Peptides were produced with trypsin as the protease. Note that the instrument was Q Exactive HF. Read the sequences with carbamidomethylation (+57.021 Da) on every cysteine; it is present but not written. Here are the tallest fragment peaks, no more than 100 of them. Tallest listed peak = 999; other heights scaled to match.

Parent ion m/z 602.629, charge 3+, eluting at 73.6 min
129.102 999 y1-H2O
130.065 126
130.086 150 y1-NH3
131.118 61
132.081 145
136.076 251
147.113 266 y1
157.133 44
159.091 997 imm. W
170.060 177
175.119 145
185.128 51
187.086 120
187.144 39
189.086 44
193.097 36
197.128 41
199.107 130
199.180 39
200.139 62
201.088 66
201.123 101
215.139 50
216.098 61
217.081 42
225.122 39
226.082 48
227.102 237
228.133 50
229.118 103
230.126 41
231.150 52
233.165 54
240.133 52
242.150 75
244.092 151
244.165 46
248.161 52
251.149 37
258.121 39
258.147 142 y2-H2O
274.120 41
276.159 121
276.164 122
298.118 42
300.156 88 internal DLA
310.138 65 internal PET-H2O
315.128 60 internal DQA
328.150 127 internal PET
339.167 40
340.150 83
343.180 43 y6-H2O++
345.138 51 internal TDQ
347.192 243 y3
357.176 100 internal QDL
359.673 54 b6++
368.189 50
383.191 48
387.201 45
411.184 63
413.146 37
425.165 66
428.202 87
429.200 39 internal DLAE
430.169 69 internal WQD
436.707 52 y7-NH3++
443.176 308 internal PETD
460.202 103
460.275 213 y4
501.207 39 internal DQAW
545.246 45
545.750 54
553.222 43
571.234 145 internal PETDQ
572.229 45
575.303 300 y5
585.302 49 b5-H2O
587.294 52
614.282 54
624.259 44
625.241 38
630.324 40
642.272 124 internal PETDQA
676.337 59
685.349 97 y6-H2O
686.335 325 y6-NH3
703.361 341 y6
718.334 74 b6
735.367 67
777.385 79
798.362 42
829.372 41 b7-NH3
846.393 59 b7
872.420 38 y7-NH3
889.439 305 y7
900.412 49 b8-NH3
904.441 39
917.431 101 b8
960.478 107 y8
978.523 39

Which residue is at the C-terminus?
Lysine, symbol K.

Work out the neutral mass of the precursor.
Taking the proton mass 1.00728 off the m/z and then multiplying by 3 gives 1804.865 Da.

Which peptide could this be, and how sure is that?
  FKPETDQAWQDLAEK (99%)

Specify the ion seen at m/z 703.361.
m/z 703.361 is due to y6, that is, the last 6 residues (QDLAEK), charge 1+.

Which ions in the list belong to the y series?
y1, y3, y4, y5, y6, y7 and y8.

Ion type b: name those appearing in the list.
b6, b7 and b8.

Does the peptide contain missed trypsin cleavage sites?
None present.